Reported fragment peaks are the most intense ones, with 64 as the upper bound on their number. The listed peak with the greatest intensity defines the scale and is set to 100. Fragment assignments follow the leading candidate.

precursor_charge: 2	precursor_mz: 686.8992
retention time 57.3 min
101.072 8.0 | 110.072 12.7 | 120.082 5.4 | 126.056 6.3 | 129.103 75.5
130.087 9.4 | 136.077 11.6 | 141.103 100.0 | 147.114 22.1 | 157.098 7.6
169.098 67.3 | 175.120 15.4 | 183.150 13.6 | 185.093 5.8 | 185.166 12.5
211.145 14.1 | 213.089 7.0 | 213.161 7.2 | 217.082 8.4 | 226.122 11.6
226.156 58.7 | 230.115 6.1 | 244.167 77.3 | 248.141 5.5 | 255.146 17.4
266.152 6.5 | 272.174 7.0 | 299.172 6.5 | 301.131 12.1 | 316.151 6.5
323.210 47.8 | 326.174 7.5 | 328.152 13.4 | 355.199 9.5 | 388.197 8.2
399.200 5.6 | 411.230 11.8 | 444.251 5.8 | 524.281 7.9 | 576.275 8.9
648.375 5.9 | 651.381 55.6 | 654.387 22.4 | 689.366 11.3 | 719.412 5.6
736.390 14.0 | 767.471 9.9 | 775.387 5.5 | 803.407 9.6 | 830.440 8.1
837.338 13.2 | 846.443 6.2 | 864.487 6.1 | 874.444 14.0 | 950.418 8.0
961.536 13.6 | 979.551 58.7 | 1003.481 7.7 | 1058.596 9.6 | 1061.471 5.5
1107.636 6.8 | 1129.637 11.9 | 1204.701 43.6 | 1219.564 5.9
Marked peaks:
mz,ion
129.103,y1-H2O
130.087,y1-NH3
141.103,a2
147.114,y1
169.098,b2
183.150,internal IP-CO
185.093,internal PD-CO
211.145,internal IP
213.089,internal PD
226.156,y2-H2O
244.167,y2
248.141,b3-H2O
266.152,b3
323.210,internal PPK
326.174,internal PDI
355.199,y3-H2O
411.230,internal PIAE
444.251,y4
648.375,internal PPKPDI
651.381,y12^2
654.387,y6
719.412,b7
767.471,y7
864.487,y8-H2O
961.536,y9-H2O
979.551,y9
1129.637,b11
1204.701,y11
Candidate peptides:
* APPKPDIPIAEPK [high]
Molecular formula: C64H105N15O18 | Theoretical neutral mass: 1371.7762 Da | Precursor mass error: +5.6 ppm | Cleavages seen: 9 of 12 | Protein match: NAD(P)H quinone oxidoreductase PST2 (PST2, Q59Y37) | Position in protein: 54-66 | Organism: Candida albicans | Residues whose order the peaks leave open: P5-D6, P8-I9, A10-E11

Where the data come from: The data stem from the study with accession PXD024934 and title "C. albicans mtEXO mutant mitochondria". The origin of the sample is Candida albicans. The study examines how loss of the main mitochondrial RNA-degrading complex (mtEXO) changes the mitochondrial proteome of Candida albicans. Proteins from mitochondria isolated from mutant and control strains were compared by LC-MS/MS. Enzyme: trypsin. Tandem mass spectra were obtained on LTQ Orbitrap Elite by means of HCD fragmentation.